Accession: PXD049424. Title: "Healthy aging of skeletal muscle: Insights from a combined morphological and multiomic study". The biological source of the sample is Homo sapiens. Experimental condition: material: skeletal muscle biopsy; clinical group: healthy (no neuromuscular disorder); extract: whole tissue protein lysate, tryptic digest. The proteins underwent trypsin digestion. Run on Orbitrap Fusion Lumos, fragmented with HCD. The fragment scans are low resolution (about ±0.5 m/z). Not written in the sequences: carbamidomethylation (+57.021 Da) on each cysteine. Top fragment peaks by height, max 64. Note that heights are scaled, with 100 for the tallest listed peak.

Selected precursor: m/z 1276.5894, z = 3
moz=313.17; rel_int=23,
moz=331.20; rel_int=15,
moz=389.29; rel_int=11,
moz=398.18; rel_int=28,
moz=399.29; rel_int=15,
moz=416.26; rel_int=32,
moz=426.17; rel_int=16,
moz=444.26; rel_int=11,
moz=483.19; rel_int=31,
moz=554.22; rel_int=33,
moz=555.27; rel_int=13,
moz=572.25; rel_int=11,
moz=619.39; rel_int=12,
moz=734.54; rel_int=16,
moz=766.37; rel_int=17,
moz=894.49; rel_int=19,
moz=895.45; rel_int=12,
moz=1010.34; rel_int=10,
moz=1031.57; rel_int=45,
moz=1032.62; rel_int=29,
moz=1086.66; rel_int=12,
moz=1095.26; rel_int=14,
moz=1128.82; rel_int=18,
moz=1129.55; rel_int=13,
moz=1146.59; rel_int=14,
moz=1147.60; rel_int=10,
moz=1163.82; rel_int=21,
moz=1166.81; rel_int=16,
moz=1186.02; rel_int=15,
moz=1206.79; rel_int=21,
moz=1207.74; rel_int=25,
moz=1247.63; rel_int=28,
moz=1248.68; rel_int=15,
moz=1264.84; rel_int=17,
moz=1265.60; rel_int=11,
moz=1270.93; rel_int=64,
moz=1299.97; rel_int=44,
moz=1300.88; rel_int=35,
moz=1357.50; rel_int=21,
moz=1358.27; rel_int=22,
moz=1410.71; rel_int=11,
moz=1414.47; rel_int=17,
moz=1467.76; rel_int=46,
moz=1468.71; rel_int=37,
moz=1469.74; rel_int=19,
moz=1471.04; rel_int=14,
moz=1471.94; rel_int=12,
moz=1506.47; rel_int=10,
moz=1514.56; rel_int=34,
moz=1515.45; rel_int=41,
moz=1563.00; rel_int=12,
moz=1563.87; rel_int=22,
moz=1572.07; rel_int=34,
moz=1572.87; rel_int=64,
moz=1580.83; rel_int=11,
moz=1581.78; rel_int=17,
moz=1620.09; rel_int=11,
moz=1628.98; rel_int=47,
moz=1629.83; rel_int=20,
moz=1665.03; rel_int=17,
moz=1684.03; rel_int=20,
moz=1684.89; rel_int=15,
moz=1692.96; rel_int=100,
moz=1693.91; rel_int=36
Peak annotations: 313.17 is b4-H2O+; 331.20 is b4+; 389.29 is y3+; 426.17 is b5-H2O+; 444.26 is b5+; 483.19 is b6-H2O+; 554.22 is b7-H2O+; 555.27 is b7-H2O+ isotope; 572.25 is b7+; 619.39 is y5+; 734.54 is y12++; 766.37 is y6+; 894.49 is y7+; 895.45 is y7+ isotope; 1010.34 is y25+++; 1031.57 is y8+; 1032.62 is y8+ isotope; 1095.26 is y18++; 1129.55 is y9-NH3+; 1146.59 is y9+; 1147.60 is y9+ isotope; 1163.82 is y19++; 1166.81 is y30+++; 1247.63 is y10+; 1248.68 is y10+ isotope; 1270.93 is p-H2O+++; 1299.97 is y21++; 1357.50 is y22++; 1410.71 is y11+; 1414.47 is y23++; 1467.76 is y12+; 1468.71 is y12+ isotope; 1471.04 is y24++; 1514.56 is y25++; 1572.07 is y26++; 1580.83 is y13+; 1628.98 is y27++; 1684.03 is y29-H2O++; 1692.96 is y29++
Sequence: EGSGIGAIDSNLDWSHN[Deamidated]FTNMLGYTDHQFTELTR, probability 45%; alternatively EGSGIGAIDSNLDWSHNFTN[Deamidated]MLGYTDHQFTELTR, probability 35%
The site of the modification is ambiguous.
Taxon: Homo sapiens